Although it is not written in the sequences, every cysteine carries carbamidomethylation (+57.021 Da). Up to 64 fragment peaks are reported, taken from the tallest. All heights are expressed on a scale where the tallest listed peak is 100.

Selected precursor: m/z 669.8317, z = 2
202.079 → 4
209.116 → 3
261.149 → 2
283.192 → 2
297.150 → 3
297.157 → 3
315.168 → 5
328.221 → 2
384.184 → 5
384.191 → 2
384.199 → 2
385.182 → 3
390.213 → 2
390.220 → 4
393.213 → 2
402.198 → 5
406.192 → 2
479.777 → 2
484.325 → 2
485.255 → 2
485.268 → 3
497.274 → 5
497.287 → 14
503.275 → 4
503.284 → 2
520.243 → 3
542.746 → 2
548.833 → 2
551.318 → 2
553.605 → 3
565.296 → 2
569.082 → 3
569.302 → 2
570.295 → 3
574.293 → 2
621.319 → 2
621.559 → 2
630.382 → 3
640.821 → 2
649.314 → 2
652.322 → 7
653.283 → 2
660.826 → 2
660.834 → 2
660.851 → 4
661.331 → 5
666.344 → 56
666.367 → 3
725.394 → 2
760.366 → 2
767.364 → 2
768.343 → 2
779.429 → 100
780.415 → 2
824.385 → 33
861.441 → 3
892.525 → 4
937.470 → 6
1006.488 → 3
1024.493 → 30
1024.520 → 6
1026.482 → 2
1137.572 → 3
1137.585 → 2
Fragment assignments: 824.385: y8; 1024.493: y10; 652.322: y6; 937.470: y9; 661.331: precursor-NH3++; 384.184: y7++; 497.274: b5-H2O; 402.198: b4; 315.168: b3; 202.079: b2; 1006.488: y10-H2O; 297.157: b3-H2O; 565.296: y5; 1137.585: y11; 660.826: precursor-H2O++; 384.191: b4-H2O; 569.302: y11++; 767.364: y7
Plausible peptides:
  NSISIGDSSSIMK, probability 0.99
Mods: none
Chemical formula: C54H95N15O22S
Precursor mass error: -0.6 ppm
Matched intensity: 31%
Organism: Candidatus Lokiarchaeum
Precursor neutral mass: 1337.649 Da
Order not fixed by the main ion series: N1-S2, S9-K13

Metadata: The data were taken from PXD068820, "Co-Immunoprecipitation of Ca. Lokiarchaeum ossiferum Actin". Derived from Candidatus Lokiarchaeum ossiferum. Recorded for this sample: material: formaldehyde-crosslinked cell lysate; treatment: IgG beads (control); extract: immunoprecipitation, on-bead digest. Digestion was done with trypsin. The mass spectrometer was timsTOF HT.